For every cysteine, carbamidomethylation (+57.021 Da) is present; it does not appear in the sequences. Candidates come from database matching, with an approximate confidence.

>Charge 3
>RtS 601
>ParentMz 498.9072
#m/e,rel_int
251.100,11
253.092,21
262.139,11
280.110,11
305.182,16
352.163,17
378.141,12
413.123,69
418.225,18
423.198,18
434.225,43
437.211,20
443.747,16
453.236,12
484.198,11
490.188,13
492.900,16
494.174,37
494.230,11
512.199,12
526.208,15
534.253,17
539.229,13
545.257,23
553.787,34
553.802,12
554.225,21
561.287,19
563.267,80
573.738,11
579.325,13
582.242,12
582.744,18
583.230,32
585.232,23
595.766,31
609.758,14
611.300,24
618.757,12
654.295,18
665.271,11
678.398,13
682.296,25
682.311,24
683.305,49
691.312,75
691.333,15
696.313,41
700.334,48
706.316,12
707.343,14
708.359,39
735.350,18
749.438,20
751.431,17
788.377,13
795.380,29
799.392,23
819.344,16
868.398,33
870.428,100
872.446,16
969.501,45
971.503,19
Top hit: ICDHVAVHEESAK (confidence 99%)
Mods: only the fixed ones
Formula: C62H99N19O22S
Monoisotopic mass: 1493.6933 Da
Mass error: +4.3 ppm
Bond coverage: 10 of 12
Neutral mass: 1493.700 Da
Peak identities:
- 870.428: y8
- 563.267: y5
- 691.312: y12 2+
- 413.123: internal CDH
- 683.305: y6-NH3
- 700.334: y6
- 969.501: y9
- 434.225: y4
- 696.313: b6
- 553.787: y10 2+
- 595.766: b10 2+
- 795.380: b7
- 611.300: y11 2+
- 682.311: y6-H2O
- 799.392: y7
- 545.257: y5-H2O
- 253.092: internal DH
- 437.211: internal AVHE
- 423.198: internal DHVA
- 352.163: internal DHV
- 492.900: precursor-H2O 3+
- 305.182: y3
- 526.208: b4

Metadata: This one is from Adineta vaga. The sample: material: whole animal soluble protein extract. Enzyme: trypsin. The instrument was timsTOF Pro.